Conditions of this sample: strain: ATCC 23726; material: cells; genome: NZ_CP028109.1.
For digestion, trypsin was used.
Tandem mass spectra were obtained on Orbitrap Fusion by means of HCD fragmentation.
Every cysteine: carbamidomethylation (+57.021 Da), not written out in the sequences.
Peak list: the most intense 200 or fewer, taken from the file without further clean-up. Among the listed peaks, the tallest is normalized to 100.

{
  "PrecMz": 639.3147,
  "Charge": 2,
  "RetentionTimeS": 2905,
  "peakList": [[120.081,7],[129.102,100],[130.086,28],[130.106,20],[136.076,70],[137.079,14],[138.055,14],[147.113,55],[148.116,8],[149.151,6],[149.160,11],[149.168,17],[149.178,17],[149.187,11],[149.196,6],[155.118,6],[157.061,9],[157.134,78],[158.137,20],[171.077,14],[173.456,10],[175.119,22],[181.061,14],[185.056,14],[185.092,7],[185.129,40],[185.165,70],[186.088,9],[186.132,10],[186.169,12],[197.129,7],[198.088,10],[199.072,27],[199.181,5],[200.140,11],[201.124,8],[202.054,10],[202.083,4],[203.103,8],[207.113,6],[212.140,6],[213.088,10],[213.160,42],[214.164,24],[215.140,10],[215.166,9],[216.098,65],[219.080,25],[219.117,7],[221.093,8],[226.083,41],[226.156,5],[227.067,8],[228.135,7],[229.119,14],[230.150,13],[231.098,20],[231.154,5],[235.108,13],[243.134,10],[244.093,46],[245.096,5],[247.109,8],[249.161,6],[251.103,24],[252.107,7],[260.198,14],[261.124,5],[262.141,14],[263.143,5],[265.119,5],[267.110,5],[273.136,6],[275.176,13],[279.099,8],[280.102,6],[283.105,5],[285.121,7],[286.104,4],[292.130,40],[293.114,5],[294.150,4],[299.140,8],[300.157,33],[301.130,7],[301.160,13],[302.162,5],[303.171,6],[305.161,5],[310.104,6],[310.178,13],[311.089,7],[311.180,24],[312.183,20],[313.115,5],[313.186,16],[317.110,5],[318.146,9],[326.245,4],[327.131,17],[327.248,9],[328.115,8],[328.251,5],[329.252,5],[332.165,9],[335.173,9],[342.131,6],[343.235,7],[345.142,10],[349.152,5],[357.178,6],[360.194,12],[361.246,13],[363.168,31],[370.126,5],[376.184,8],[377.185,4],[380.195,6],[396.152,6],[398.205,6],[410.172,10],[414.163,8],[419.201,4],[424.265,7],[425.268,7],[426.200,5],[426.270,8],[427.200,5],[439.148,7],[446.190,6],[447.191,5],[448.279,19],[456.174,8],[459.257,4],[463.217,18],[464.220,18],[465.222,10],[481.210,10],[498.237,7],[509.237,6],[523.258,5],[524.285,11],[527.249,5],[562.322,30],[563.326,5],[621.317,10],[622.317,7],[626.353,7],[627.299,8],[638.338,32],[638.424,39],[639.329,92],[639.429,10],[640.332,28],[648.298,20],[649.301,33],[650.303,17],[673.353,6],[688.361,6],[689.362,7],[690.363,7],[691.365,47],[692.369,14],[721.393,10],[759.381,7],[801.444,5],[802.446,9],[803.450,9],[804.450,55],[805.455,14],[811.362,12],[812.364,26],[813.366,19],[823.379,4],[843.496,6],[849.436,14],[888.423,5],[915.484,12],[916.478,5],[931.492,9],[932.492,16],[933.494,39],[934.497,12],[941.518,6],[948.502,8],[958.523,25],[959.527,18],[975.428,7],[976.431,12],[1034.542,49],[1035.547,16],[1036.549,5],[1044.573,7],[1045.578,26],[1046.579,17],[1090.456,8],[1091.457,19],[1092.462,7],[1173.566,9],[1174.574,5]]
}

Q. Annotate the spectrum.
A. [(147.113, "y1"), (260.198, "y2"), (361.246, "y3"), (448.279, "y4"), (562.322, "y5"), (691.365, "y6"), (804.450, "y7"), (933.494, "y8"), (1034.542, "y9"), (244.093, "b2"), (345.142, "b3"), (129.102, "y1-H2O"), (130.086, "y1-NH3"), (343.235, "y3-H2O"), (673.353, "y6-H2O"), (915.484, "y8-H2O"), (226.083, "b2-H2O"), (227.067, "b2-NH3"), (327.131, "b3-H2O"), (328.115, "b3-NH3"), (456.174, "b4-H2O"), (216.098, "a2"), (357.178, "internal-LEN"), (130.106, "y1-H2O isotope"), (148.116, "y1 isotope"), (245.096, "b2 isotope"), (563.326, "y5 isotope"), (692.369, "y6 isotope"), (805.455, "y7 isotope"), (934.497, "y8 isotope"), (1035.547, "y9 isotope"), (1036.549, "y9 2nd isotope")]

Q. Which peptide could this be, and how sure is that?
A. NETELENSTLK - 99%

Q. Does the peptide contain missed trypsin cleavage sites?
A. Count: 0.

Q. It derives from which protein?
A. Uncharacterized protein (HMPREF0397_0777, D5RC42), residues 358 to 368.